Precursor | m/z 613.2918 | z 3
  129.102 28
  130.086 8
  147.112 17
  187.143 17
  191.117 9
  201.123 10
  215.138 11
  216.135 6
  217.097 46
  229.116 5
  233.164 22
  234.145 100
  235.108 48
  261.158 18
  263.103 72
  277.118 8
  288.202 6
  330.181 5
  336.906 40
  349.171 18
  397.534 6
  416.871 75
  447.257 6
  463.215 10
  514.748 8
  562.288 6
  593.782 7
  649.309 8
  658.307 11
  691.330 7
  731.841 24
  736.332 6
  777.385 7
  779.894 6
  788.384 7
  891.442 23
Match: FDLFEGTHSLEVNN(deam)SK (almost certain)
Mods: deamidation on N14
Precursor error: +0.3 ppm
Intensity explained: 66%
Bond coverage: 12 of 15
From protein: N-alpha-acetyltransferase 35, NatC auxiliary subunit (MAK10, Q02197)
Protein's organism: Saccharomyces cerevisiae
Ion assignments: 129.102: y1-H2O, 130.086: y1-NH3, 147.112: y1, 201.123: int SL, 216.135: y2-H2O, 229.116: int DL, 233.164: int LF-CO, 234.145: y2, 235.108: a2, 261.158: int LF, 263.103: b2, 277.118: int FE, 349.171: y3, 463.215: y4, 514.748: y9++, 562.288: y5, 593.782: y11++, 649.309: y12-H2O++, 658.307: y12++, 691.330: y6, 731.841: y13++, 788.384: y14++, 891.442: y8

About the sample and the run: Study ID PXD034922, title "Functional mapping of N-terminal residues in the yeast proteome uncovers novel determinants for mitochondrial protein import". The sample was prepared from Saccharomyces cerevisiae. The study tests whether N-terminal acetyltransferases NatA, NatB and NatC bind translating ribosomes that make specific sets of proteins, especially mitochondrial precursors for NatC. Protein A-tagged catalytic subunits (Ard1p, Nat3p, Mak3p) were immunoprecipitated by selective translating ribosome affinity purification, with an untagged strain as control. Co-purified proteins were identified by label-free LC-MS/MS in two independent experiments. Protein digestion was performed with trypsin. Tandem mass spectra were obtained on Q Exactive by means of HCD fragmentation.